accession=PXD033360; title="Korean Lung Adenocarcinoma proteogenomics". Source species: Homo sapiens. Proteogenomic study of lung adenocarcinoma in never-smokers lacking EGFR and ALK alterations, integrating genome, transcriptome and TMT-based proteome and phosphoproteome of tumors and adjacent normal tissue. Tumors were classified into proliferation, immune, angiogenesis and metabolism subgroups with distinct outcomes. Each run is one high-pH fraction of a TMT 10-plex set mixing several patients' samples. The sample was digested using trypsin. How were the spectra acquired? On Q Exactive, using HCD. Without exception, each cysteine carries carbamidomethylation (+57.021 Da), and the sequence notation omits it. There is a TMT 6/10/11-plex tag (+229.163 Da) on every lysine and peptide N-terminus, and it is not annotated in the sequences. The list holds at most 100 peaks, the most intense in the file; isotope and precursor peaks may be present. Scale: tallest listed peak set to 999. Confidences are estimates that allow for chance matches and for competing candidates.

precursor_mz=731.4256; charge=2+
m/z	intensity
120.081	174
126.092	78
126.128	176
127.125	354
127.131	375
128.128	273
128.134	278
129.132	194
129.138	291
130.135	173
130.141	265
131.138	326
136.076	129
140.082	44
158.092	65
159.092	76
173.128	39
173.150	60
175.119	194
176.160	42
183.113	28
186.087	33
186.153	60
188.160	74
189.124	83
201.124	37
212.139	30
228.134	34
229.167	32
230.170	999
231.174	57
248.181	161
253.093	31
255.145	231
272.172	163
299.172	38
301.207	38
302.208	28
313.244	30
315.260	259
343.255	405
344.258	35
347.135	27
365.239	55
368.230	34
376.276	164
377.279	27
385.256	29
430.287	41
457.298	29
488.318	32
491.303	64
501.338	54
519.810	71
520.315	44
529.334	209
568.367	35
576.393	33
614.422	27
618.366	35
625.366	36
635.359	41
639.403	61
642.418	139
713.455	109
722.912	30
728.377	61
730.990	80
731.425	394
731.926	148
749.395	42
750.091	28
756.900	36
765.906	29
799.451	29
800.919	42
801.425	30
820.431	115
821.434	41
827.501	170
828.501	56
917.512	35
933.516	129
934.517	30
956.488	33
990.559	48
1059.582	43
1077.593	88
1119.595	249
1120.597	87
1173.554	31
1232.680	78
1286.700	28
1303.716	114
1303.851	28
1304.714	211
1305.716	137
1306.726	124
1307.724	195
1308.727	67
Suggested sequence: LWIANYSLPR (0.99)
Modified residues: only the fixed ones
Chemical formula: C67[13C]4H109N16[15N]O16
Calculated mass: 1460.8343 Da
Precursor mass error: +1.6 ppm
Backbone bonds with an ion: 9 of 9
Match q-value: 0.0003
Residues the ladder does not order: none
Assigned peaks: tag reporter at 126.13, tag reporter at 127.13, tag reporter at 127.13, tag reporter at 128.13, tag reporter at 128.13, tag reporter at 129.13, tag reporter at 129.14, tag reporter at 130.14, tag reporter at 130.14, tag reporter at 131.14, immonium Y at 136.08, y1-NH3 at 158.09, immonium W at 159.09, int. SL-CO at 173.13, y1 at 175.12, int. SL-H2O at 183.11, int. AN at 186.09, int. SL at 201.12, cleaved tag at 230.17, cleaved tag M+1 at 231.17, y2-NH3 at 255.15, y2 at 272.17, int. IAN at 299.17, a1 at 315.26, b1 at 343.26, b1 M+1 at 344.26, y3-NH3 at 368.23, y3 at 385.26, a2 at 501.34, b2 at 529.33, a3 at 614.42, b3 at 642.42, b4 at 713.46, precursor-NH3^2 at 722.91, precursor^2 at 731.43, precursor^2 M+1 at 731.93, y6 at 749.40, y7 at 820.43, y7 M+1 at 821.43, b5 at 827.50, b5 M+1 at 828.50, y8 at 933.52, y8 M+1 at 934.52, b6 at 990.56, b7-H2O at 1059.58, b7 at 1077.59, y9 at 1119.60, y9 M+1 at 1120.60